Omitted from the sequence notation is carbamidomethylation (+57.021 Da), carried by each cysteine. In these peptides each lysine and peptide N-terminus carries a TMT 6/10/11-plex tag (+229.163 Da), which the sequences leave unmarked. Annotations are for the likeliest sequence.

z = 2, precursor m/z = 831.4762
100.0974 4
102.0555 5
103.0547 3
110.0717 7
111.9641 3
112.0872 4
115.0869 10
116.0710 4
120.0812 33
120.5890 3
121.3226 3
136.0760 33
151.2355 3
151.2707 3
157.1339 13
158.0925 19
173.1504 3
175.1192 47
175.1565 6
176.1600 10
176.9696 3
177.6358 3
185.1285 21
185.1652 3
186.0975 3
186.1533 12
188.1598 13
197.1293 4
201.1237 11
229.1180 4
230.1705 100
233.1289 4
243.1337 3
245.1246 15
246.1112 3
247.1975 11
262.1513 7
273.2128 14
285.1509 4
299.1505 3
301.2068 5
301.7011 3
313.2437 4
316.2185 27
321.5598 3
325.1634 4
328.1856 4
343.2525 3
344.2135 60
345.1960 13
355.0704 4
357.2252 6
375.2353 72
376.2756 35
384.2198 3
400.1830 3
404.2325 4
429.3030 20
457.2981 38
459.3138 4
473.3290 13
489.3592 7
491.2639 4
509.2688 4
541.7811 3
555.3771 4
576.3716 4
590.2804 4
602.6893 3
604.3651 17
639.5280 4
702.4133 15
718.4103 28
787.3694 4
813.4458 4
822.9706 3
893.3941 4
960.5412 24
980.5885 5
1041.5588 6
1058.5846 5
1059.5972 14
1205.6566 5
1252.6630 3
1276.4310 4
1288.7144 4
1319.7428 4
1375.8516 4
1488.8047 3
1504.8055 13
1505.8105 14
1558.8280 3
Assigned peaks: 102.0555 -> imm(E), 112.0872 -> imm(R-NH3), 120.0812 -> imm(F), 158.0925 -> y(1)-NH3, 175.1192 -> y(1), 201.1237 -> internal IS, 229.1180 -> internal EV, 230.1705 -> tag ion, 243.1337 -> internal LE, 245.1246 -> y(2)-NH3, 262.1513 -> y(2), 316.2185 -> a(1), 328.1856 -> internal VLD, 344.2135 -> b(1), 357.2252 -> y(3)-H2O, 375.2353 -> y(3), 429.3030 -> a(2), 457.2981 -> b(2), 576.3716 -> a(3), 604.3651 -> b(3), 702.4133 -> y(6), 718.4103 -> b(4), 813.4458 -> y(7)-H2O, 960.5412 -> b(6), 1041.5588 -> y(9)-NH3, 1058.5846 -> y(9), 1059.5972 -> b(7), 1205.6566 -> y(10)
Peptide matches:
1. NLFNLEVLDISR [very high, 99%]
Chemical formula: C72[13C]4H125N18[15N]O22
Bonds covered: 9 of 11
Protein: Toll-like receptor 7 (Tlr7, P58681)
Position in protein: 649-660
Species: Mus musculus
Measured neutral mass: 1660.938 Da
Residues the ladder does not order: L5-E6, L8-D9

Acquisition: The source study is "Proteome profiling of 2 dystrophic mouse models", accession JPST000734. The material is from Mus musculus. Sample details: strain: C57BL/6 background; material: tibialis anterior muscle; health: mixed: healthy and Duchenne muscular dystrophy models; time: 80 weeks of age; multiplexed genotypes: wild type, mdx, mdx52 (3 mice each); fraction: IEF fraction 38. The protease here was trypsin. For these measurements the instrument was Q Exactive and fragmentation was done by HCD.